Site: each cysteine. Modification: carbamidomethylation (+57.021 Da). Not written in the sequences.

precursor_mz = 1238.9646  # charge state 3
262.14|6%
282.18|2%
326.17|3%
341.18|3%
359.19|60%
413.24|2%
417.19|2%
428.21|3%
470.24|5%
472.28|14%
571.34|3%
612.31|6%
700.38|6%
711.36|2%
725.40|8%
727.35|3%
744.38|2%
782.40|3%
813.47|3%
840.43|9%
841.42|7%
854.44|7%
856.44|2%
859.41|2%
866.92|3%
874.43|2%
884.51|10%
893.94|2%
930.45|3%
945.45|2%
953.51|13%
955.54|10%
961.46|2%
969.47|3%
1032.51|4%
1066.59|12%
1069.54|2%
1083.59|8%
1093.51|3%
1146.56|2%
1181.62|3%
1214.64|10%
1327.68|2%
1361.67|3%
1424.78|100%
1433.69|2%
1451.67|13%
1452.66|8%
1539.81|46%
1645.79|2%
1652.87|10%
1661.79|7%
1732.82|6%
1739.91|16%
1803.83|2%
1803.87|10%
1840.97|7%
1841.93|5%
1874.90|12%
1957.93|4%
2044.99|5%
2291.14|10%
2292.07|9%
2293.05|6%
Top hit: IEGQSSGLSAYKDDPLAAATSLDPLMQAALEVIPDK
Certainty: secure
Molecular formula: C162H264N40O57S; Bonds covered: 23 of 35; Protein match: guanosine-diphosphatase (SMACR_02571, A0A8S8ZS18); Protein's organism: Sordaria macrospora; Observed mass: 3713.872 Da
Ion assignments: 262.14 = y2 +DK, 359.19 = y3 +P, 472.28 = y4 +I, 571.34 = y5 +V, 700.38 = y6 +E, 813.47 = y7 +L, 884.51 = y8 +A, 955.54 = y9 +A, 1083.59 = y10 +Q, 1214.64 = y11 +M, 1424.78 = y13 +PL, 1539.81 = y14 +D, 1652.87 = y15 +L, 1739.91 = y16 +S, 1840.97 = y17 +T, 428.21 = b4, 859.41 = b9, 930.45 = b10 +A, 1093.51 = b11 +Y, 1451.67 = b14 +KDD, 1661.79 = b16 +PL, 1732.82 = b17 +A, 866.92 = b17^2, 1803.87 = b18 +A, 1874.90 = b19 +A, 341.18 = y3-H2O, 1066.59 = y10-NH3, 1181.62 = y23-NH3^2, 893.94 = b18-NH3^2, 1957.93 = b20-H2O, 2044.99 = b21-H2O, 282.18 = PLA internal, 326.17 = DPL internal, 413.24 = ALEV internal, 417.19 = TSLD internal, 470.24 = PLMQ internal, 612.31 = PLMQAA internal

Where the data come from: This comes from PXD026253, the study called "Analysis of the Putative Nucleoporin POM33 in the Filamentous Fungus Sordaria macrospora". The sample was obtained from Sordaria macrospora. Protease: trypsin. Instrument of acquisition: Q Exactive HF. Fragments with a clear isotope pattern were recalculated as singly charged ions.